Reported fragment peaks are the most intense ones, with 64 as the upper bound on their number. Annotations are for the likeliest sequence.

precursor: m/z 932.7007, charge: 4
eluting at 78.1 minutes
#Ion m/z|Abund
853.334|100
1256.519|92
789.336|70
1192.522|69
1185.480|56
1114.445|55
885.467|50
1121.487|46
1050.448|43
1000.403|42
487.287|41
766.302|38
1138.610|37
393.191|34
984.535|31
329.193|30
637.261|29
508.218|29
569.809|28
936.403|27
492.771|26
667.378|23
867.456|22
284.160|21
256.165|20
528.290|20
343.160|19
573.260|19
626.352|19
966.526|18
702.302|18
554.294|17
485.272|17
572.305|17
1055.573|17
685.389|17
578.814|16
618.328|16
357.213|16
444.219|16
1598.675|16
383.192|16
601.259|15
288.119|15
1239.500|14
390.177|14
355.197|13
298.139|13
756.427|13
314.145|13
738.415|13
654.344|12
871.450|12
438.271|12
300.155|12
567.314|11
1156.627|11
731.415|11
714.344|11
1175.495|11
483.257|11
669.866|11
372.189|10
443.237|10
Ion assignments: 393.191: y3 +AM(+15.99)R | 508.218: y4 +D | 637.261: y5 +E | 766.302: y6 +E | 853.334: y7 +S | 1000.403: y8 +F | 1114.445: y9 +N | 1185.480: y10 +A | 1256.519: y11 +A | 1598.675: y14 +DNI | 256.165: b3 +LAA | 357.213: b4 +T | 485.272: b5 +Q | 572.305: b6 +S | 685.389: b7 +I | 756.427: b8 +A | 885.467: b9 +E | 984.535: b10 +V | 1055.573: b11 +A | 1156.627: b12 +T | 329.193: y3-64 | 444.219: y4-64 | 573.260: y5-64 | 702.302: y6-64 | 789.336: y7-64 | 936.403: y8-64 | 1050.448: y9-64 | 1121.487: y10-64 | 1192.522: y11-64 | 1239.500: y11-17 | 554.294: b6-18 | 667.378: b7-18 | 738.415: b8-18 | 867.456: b9-18 | 966.526: b10-18 | 1138.610: b12-18 | 288.119: internal SAE | 300.155: internal AEV | 314.145: internal ANQ | 343.160: internal LDN | 372.189: internal AATQ | 390.177: internal NQF
Rank 1: LAATQSIAEVATLSAEANQFLDNIAANFSEEDAM(+15.99)R, 99%
Mass error: +1.4 ppm | Explained intensity: 78% | Bonds covered: 20 of 34 | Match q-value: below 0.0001 | Protein: Adenylosuccinate lyase (purB, B6EIL0) | Location: 47-81 | Species: Aliivibrio salmonicida | Order not shown by the fragments: L1-A3, L13-L21, D22-I24, A33-R35

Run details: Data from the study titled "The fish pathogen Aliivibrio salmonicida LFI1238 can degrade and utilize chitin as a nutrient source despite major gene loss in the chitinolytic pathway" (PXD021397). Sample origin: Aliivibrio salmonicida LFI1238. Conditions of this sample: strain: LFI1238; medium: minimal medium with 1% beta-chitin as sole carbon source; time: mid-exponential phase. Proteins were digested with trypsin. Setup: Q Exactive, HCD.